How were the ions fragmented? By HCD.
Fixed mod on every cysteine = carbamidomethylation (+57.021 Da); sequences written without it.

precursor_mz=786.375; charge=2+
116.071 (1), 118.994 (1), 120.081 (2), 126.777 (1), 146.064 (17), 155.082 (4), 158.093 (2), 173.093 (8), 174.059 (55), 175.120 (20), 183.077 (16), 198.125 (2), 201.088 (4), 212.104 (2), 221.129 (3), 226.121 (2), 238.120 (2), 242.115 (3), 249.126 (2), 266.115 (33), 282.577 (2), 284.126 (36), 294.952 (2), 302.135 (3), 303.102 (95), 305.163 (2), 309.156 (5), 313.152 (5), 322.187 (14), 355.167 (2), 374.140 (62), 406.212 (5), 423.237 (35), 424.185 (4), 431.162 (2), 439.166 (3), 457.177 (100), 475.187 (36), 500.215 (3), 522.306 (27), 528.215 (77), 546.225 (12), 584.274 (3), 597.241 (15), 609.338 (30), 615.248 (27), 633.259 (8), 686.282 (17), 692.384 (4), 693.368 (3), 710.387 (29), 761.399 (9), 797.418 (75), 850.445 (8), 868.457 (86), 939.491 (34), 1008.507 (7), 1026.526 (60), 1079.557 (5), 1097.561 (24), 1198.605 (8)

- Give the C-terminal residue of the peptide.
  R (arginine).

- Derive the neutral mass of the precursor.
  1570.735 Da, found by subtracting 1.00728 from the m/z and multiplying the difference by 2.

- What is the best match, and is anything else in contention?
  [Acetyl]-MEATASAASTSVTFR
Assignment confidence: confident
Alternative assignments: none close

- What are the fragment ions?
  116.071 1 n/a
118.994 1 n/a
120.081 2 Imm-F
126.777 1 n/a
146.064 17 a1+
155.082 4 AT-H2O internal
158.093 2 y1-NH3+
173.093 8 AT internal
174.059 55 b1+
175.120 20 y1+
183.077 16 EA-H2O internal
198.125 2 n/a
201.088 4 EA internal
212.104 2 n/a
221.129 3 TF-CO internal
226.121 2 n/a
238.120 2 n/a
242.115 3 n/a
249.126 2 TF internal
266.115 33 n/a
282.577 2 n/a
284.126 36 EAT-H2O internal
294.952 2 n/a
302.135 3 EAT internal
303.102 95 b2+
305.163 2 y2-NH3+
309.156 5 n/a
313.152 5 n/a
322.187 14 y2+
355.167 2 n/a
374.140 62 b3+
406.212 5 y3-NH3+
423.237 35 y3+
424.185 4 n/a
431.162 2 n/a
439.166 3 n/a
457.177 100 b4-H2O+
475.187 36 b4+
500.215 3 n/a
522.306 27 y4+
528.215 77 b5-H2O+
546.225 12 b5+
584.274 3 n/a
597.241 15 n/a
609.338 30 y5+
615.248 27 b6-H2O+
633.259 8 b6+
686.282 17 b7-H2O+
692.384 4 n/a
693.368 3 n/a
710.387 29 y6+
761.399 9 n/a
797.418 75 y7+
850.445 8 y8-H2O+
868.457 86 y8+
939.491 34 y9+
1008.507 7 y10-H2O+
1026.526 60 y10+
1079.557 5 y11-H2O+
1097.561 24 y11+
1198.605 8 y12+

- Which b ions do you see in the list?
  b1, b2, b3, b4, b5 and b6.

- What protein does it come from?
  E3 ubiquitin-protein ligase TRIM32 (TRIM32, Q13049), residues 309 to 323.

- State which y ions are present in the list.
  y1, y2, y3, y4, y5, y6, y7, y8, y9, y10, y11 and y12.